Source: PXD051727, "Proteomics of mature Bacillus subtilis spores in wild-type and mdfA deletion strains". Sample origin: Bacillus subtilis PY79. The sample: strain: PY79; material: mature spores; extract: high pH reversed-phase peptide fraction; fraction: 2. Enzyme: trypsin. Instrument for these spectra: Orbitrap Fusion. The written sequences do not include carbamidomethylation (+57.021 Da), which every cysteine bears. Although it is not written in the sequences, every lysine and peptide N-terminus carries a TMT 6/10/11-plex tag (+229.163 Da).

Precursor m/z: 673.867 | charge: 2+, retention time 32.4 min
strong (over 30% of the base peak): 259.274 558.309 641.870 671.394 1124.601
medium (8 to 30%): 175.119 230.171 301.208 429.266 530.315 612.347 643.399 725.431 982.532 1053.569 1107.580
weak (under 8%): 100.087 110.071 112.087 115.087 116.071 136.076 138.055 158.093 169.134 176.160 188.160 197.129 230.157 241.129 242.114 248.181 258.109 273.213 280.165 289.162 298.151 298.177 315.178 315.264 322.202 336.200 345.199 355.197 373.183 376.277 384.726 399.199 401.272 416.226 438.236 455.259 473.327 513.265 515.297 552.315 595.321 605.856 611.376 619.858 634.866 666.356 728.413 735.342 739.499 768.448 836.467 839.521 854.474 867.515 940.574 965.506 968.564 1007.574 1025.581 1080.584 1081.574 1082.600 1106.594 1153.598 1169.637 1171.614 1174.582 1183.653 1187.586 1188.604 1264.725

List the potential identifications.
AQEIPVTGM[Oxidation]R - very strong

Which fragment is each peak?
- Imm-R-NH3, 112.087
- y1-NH3, 158.093
- y1, 175.119
- intact tag, 230.171
- a1, 273.213
- internal-PVT-H2O, 280.165
- internal-PVT, 298.177
- b1, 301.208
- y3-CH4SO, 315.178
- internal-PVTG, 355.197
- a2, 401.272
- y4-CH4SO, 416.226
- b2, 429.266
- y5-CH4SO, 515.297
- a3, 530.315
- b3, 558.309
- y6-CH4SO, 612.347
- precursor-CH4SO++, 641.870
- a4, 643.399
- b4, 671.394
- y7-CH4SO, 725.431
- b5, 768.448
- a6, 839.521
- y8-CH4SO, 854.474
- b6, 867.515
- a7, 940.574
- b7, 968.564
- y9-CH4SO, 982.532
- b8-H2O, 1007.574
- b8, 1025.581

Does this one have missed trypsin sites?
None.

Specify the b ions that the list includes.
b1, b2, b3, b4, b5, b6, b7 and b8.